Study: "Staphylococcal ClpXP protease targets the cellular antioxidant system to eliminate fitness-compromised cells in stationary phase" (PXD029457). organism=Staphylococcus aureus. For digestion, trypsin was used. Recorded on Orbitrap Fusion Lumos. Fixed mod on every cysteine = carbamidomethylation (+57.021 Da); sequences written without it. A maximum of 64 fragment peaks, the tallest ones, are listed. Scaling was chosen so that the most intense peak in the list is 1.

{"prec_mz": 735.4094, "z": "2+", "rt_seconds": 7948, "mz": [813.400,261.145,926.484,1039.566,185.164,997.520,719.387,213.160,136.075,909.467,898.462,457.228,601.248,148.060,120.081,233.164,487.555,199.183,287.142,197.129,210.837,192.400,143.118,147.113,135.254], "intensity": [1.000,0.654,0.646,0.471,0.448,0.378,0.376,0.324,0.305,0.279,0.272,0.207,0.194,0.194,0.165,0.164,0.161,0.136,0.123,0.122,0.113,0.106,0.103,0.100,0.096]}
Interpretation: LVLNEEDILAVIE 0.99
Mods: none
Elemental formula: C66H112N14O23
Precursor mass error: +1.2 ppm
Intensity explained: 52%
Bonds covered: 6 of 12
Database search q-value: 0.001
Matched peaks: 148.06: y1, 261.15: y2, 213.16: b2, 813.40: b7, 926.48: b8, 1039.57: b9, 185.16: a2